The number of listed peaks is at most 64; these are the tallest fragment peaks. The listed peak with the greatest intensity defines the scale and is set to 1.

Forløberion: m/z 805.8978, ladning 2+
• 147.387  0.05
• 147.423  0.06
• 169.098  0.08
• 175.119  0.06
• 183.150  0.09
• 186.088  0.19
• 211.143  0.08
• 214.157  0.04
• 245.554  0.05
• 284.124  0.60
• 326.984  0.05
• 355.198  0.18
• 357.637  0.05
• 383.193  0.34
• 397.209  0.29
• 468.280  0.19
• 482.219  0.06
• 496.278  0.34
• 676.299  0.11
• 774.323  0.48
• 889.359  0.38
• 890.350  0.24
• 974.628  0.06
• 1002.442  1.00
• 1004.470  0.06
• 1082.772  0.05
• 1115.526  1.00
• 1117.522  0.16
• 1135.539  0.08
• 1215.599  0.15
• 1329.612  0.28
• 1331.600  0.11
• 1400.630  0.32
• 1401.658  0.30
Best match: LPADVLIDYEFC(cam)R
Assignment confidence: almost certain, 99%
Modifications: carbamidomethylation on C12; Chemical formula: C73H111N17O22S; Calculated monoisotopic mass: 1609.7810 Da; Backbone bonds with an ion: 9 of 12; Protein match: General vesicular transport factor p115 (LOC113503674, A0A7E5WLG2); Protein's organism: Trichoplusia ni; Neutral mass: 1609.781 Da; Residues the ladder does not order: L1-P2, Y9-E10, F11-C12
Peak annotations: 175.119 -> y1; 482.219 -> y3; 774.323 -> y5; 889.359 -> y6; 1002.442 -> y7; 1115.526 -> y8; 1329.612 -> y10; 1400.630 -> y11; 211.143 -> b2; 397.209 -> b4; 496.278 -> b5; 183.150 -> a2; 468.280 -> a5; 169.098 -> internal PA; 284.124 -> internal PAD; 383.193 -> internal PADV

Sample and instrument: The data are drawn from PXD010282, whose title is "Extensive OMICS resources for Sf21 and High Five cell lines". Organisms in this study: Spodoptera frugiperda and Trichoplusia ni. Conditions of this sample: strain: High Five; material: cells; extract: tryptic peptides, high pH reversed-phase prefractionated; method: MaxQuant Andromeda peak list, HCD FTMS. Protease: trypsin. Charge deconvolution was applied to those fragments whose charge was readable.